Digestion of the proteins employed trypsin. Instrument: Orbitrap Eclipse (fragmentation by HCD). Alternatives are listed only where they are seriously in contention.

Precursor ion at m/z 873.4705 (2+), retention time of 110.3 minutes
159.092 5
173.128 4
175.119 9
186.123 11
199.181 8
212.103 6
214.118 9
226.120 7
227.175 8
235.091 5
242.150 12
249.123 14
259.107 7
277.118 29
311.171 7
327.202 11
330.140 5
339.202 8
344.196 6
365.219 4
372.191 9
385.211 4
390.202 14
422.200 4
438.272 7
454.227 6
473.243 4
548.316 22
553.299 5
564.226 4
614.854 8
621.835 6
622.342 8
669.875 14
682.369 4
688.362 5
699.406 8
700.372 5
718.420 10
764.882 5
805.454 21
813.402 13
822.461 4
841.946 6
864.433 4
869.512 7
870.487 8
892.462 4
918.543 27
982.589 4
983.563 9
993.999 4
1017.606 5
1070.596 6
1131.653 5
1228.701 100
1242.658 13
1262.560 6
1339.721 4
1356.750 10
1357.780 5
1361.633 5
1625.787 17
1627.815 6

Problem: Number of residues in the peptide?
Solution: It contains 15 residues.

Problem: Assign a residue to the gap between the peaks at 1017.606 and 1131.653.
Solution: The spacing of 114.047 matches asparagine (N), whose residue mass is 114.043.

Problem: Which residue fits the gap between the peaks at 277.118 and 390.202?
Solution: For a gap of 113.084, the match is leucine or isoleucine (L/I), with residue mass 113.084.

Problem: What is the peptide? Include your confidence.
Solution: EFIQPNVISGIPIYR (prob. 90%)

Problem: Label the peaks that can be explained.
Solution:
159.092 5 n/a
173.128 4 n/a
175.119 9 y1
186.123 11 int(NV-CO)
199.181 8 n/a
212.103 6 int(PN)
214.118 9 int(NV)
226.120 7 int(QP)
227.175 8 n/a
235.091 5 n/a
242.150 12 int(IQ)
249.123 14 a2
259.107 7 b2-H2O
277.118 29 b2
311.171 7 int(PNV)
327.202 11 int(NVI)
330.140 5 n/a
339.202 8 int(IQP)
344.196 6 n/a
365.219 4 n/a
372.191 9 b3-H2O
385.211 4 n/a
390.202 14 b3
422.200 4 n/a
438.272 7 n/a
454.227 6 n/a
473.243 4 n/a
548.316 22 y4
553.299 5 n/a
564.226 4 n/a
614.854 8 y11 2+
621.835 6 n/a
622.342 8 n/a
669.875 14 y12-H2O 2+
682.369 4 n/a
688.362 5 n/a
699.406 8 n/a
700.372 5 n/a
718.420 10 y6
764.882 5 n/a
805.454 21 y7
813.402 13 n/a
822.461 4 n/a
841.946 6 n/a
864.433 4 n/a
869.512 7 n/a
870.487 8 n/a
892.462 4 n/a
918.543 27 y8
982.589 4 n/a
983.563 9 n/a
993.999 4 n/a
1017.606 5 y9
1070.596 6 n/a
1131.653 5 y10
1228.701 100 y11
1242.658 13 n/a
1262.560 6 n/a
1339.721 4 y12-NH3
1356.750 10 y12
1357.780 5 n/a
1361.633 5 n/a
1625.787 17 n/a
1627.815 6 n/a

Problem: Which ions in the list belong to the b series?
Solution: b2 and b3.

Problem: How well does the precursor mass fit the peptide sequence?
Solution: The computed m/z is 873.4829; the error is therefore -14.2 ppm.

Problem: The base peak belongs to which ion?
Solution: The m/z 1228.701 peak is y11, meaning the last 11 residues (PNVISGIPIYR), charge 1+.